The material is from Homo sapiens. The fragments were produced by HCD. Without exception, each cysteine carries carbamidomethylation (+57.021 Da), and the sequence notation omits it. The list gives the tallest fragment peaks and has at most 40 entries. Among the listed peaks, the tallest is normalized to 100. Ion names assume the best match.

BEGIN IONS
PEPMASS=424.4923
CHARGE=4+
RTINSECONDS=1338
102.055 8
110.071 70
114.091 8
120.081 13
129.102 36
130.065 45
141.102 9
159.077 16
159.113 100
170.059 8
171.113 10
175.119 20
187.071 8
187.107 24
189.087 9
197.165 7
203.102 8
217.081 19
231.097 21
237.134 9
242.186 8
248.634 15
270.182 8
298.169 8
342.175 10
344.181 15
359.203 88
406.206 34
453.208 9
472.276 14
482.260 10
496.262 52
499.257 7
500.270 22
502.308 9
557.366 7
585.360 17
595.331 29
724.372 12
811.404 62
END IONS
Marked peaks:
175.119,y(1) +R
359.203,y(3) +PS
496.262,y(4) +H
248.634,y(4)^2
595.331,y(5) +V
298.169,y(5)^2
724.372,y(6) +E
811.404,y(7) +S
406.206,y(7)^2
499.257,y(9)^2 +SV
242.186,b(2) +IK
472.276,b(4) +TE
585.360,b(5) +L
342.175,y(3)-17
557.366,a(5)
159.113,internal-SV-28
187.107,internal-SV
189.087,internal-SE-28
203.102,internal-TE-28
217.081,internal-SE
231.097,internal-TE
237.134,internal-VH
344.181,internal-TEL
453.208,internal-SEVH
102.055,immonium E
110.071,immonium H
Candidates: {"IKTELISVSEVHPSR": 0.99}
Formula: C74H127N21O24
Monoisotopic mass: 1693.9363 Da
Precursor error: +2.2 ppm
Matched intensity: 76%
Protein: Signal transducer and activator of transcription 1-alpha/beta (STAT1, P42224)
Location: 702-716
Precursor neutral mass: 1693.940 Da
Order not fixed by the main ion series: I1-K2, T3-E4, S7-V8, P13-S14